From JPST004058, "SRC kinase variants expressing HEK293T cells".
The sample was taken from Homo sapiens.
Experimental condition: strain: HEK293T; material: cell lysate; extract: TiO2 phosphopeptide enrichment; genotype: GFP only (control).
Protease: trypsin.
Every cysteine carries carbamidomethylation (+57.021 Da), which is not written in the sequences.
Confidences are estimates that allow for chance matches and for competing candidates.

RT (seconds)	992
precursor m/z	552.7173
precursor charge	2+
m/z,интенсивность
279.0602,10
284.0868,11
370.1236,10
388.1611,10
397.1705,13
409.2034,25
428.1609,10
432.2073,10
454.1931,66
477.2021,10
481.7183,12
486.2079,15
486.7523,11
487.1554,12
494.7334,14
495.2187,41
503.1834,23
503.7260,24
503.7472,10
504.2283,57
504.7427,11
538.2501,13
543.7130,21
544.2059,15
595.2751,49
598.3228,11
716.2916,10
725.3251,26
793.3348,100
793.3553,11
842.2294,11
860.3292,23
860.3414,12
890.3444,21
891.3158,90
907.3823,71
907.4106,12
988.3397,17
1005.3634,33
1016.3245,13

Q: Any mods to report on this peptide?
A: Yes (phosphorylation on S3).

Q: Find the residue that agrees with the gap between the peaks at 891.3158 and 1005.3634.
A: A residue mass of 114.0429, that of asparagine (N), matches the observed gap of 114.0476.

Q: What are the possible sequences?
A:
1) VNS[Phospho]EGEFDK (99%)

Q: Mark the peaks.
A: {"793.3348": "y7-H3PO4", "891.3158": "y7", "907.3823": "y8-H3PO4", "454.1931": "y8-H3PO4(2+)", "595.2751": "y5", "1005.3634": "y8", "409.2034": "y3", "503.7260": "prec-H3PO4(2+)", "503.1834": "y8(2+)", "543.7130": "prec-H2O(2+)", "988.3397": "y8-NH3", "544.2059": "prec-NH3(2+)", "538.2501": "y4", "397.1705": "y7-H3PO4(2+)", "860.3414": "b8-H3PO4"}

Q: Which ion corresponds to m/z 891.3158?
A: m/z 891.3158 is labelled y7, which refers to the last 7 residues (SEGEFDK), charge 1+.

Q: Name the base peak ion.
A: m/z 793.3348 is y7-H3PO4: the last 7 residues (SEGEFDK), charge 1+ after loss of phosphoric acid.

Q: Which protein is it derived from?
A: Ubiquitin carboxyl-terminal hydrolase 33 (USP33, Q8TEY7), residues 375 to 383.